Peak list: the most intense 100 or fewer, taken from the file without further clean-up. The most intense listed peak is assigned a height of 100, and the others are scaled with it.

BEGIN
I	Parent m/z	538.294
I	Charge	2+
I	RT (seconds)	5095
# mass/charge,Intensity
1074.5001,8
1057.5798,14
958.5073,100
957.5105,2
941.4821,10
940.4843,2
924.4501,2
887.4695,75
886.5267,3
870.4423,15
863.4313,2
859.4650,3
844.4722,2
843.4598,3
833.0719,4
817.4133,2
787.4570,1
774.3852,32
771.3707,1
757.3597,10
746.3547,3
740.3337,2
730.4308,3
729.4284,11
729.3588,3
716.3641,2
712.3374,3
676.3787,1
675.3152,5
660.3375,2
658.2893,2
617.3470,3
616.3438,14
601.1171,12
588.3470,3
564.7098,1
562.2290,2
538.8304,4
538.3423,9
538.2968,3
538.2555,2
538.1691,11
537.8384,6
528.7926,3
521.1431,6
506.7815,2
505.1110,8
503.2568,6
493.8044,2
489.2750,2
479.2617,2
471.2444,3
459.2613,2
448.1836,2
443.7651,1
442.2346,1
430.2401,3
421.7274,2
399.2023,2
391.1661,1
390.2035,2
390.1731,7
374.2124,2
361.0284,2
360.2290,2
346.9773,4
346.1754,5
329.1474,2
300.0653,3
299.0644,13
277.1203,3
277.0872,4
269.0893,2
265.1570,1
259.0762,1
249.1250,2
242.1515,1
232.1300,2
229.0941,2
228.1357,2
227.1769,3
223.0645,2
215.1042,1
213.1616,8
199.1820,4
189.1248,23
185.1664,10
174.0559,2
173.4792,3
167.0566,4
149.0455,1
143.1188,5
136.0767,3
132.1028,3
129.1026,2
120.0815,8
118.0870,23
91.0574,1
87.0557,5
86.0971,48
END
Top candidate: VLFENGNIAV (0.99)
Calculated monoisotopic mass: 1074.5710 Da
Explained intensity: 59%
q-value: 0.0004
Protein match: General transcription factor 3C polypeptide 4 (GTF3C4, Q9UKN8)
Taxon: Homo sapiens
Observed mass: 1074.573 Da
Order not fixed by the main ion series: V1-L2, N5-G6
Annotation:
imm(L/I)	86.0971
imm(N)	87.0557
y1	118.0870
imm(F)	120.0815
a2	185.1664
y2	189.1248
b2	213.1616
int. NI	228.1357
int. FE-28	249.1250
int. FE	277.1203
b3	360.2290
int. LFE	390.2035
int. FEN	391.1661
int. NGNI	399.2023
int. FENG	448.1836
b4	489.2750
precursor(2+)	538.2968
b6	660.3375
y7	716.3641
b7-17	757.3597
b7	774.3852
y8	863.4313
b8-17	870.4423
b8	887.4695
b9-17	941.4821
b9	958.5073
Probable co-eluting peptide: LIM[Oxidation]ELINNV/2 at m/z 537.80, with b2 227.1769, y2 232.1300, y3 346.1754, b3 374.2124, y4 459.2613, b4 503.2568, b5 616.3438, b6 729.4284, b8 957.5105

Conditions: Species sampled: Homo sapiens. Sample details: run type: fraction series; strain: SK-N-MC expressing HLA-A*02:01; material: cells; health: Ewing sarcoma; treatment: untreated; extract: HLA class I peptides (bb7.2 immunoprecipitation); fraction: 5. The experiment did not involve protease digestion of the sample. Spectra were acquired on Orbitrap Fusion.